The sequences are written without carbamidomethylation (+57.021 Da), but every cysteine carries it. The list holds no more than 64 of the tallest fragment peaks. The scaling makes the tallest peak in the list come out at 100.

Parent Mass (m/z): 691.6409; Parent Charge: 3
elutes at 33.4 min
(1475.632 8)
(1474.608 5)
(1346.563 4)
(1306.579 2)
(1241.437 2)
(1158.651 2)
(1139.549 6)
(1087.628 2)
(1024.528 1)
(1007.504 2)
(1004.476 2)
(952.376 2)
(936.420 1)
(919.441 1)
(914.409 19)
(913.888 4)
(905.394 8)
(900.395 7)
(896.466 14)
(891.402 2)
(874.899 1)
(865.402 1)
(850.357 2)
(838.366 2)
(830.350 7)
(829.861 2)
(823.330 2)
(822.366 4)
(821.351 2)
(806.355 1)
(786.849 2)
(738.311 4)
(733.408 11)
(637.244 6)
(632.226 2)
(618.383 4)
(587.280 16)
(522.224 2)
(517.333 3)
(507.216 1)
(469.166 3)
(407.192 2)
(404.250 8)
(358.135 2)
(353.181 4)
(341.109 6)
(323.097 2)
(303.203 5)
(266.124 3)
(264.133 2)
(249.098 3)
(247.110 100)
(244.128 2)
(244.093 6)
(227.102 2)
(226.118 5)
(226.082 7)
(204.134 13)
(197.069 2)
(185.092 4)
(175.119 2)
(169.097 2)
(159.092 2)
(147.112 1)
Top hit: KDYDDWEKEHQPSPAPM
How sure: secure, 99%
Monoisotopic mass: 2071.8946 Da | Precursor error: +3.0 ppm | Intensity explained: 45% | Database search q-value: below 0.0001 | Protein: Nucleoporin Nup54 alpha-helical domain-containing protein (SMACR_05996, A0A8S8ZXB0) | Location: 304-320 | Neutral mass: 2071.901 Da
What each peak is: 247.110: y2, 905.394: b15-NH3++, 637.244: b5, 1474.608: b11, 226.118: b2-H2O, 913.888: b15++, 353.181: PSPA internal, 1346.563: b10, 185.092: PS internal, 266.124: HQ internal, 244.128: b2, 952.376: b7, 522.224: b4, 169.097: PA internal, 407.192: b3, 821.351: b13-NH3++, 829.861: b13++, 159.092: imm(W), 823.330: b6, 227.102: b2-NH3

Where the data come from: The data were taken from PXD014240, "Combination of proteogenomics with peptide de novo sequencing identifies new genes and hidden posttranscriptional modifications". Species: Sordaria macrospora. Cleaved with trypsin.